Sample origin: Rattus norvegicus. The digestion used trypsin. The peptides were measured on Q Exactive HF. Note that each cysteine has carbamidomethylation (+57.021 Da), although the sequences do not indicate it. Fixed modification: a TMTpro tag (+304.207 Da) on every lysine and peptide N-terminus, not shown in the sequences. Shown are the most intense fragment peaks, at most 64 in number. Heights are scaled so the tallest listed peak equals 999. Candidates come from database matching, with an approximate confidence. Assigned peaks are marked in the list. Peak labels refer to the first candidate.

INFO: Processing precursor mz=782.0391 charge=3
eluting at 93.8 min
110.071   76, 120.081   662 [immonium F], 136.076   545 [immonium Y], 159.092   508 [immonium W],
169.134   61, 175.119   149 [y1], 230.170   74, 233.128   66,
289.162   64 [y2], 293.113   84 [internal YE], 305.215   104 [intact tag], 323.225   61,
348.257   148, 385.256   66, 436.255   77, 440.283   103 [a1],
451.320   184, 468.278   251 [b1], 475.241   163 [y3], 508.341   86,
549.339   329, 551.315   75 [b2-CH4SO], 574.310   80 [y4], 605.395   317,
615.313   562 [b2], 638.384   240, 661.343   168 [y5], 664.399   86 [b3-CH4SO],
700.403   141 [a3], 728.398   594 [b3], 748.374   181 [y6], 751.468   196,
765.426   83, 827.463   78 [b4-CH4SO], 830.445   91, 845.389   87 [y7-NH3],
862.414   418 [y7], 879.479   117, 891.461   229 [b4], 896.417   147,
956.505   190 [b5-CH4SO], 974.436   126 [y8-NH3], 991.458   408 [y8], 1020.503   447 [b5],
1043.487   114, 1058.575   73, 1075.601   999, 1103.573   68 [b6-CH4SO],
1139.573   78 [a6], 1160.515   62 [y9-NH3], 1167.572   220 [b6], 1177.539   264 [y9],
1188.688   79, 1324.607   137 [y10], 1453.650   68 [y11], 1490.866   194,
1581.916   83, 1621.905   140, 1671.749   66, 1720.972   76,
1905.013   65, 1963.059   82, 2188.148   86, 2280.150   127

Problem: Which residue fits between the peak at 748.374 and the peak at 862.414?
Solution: Measured gap 114.040 versus residue mass 114.043: a match to asparagine (N).

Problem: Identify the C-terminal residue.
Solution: Arginine, i.e. R.

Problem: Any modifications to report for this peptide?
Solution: Yes. Modification list: oxidation on M2.

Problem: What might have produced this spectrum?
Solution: YM[+15.9949]IYEFWENSSVWNR - 99%

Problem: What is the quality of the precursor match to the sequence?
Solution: The theoretical value, m/z 782.0391, yields a relative error of 0.0 ppm.

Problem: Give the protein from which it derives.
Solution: N-terminal EF-hand calcium-binding protein 1 (Necab1, Q9ESB5), residues 299 to 313.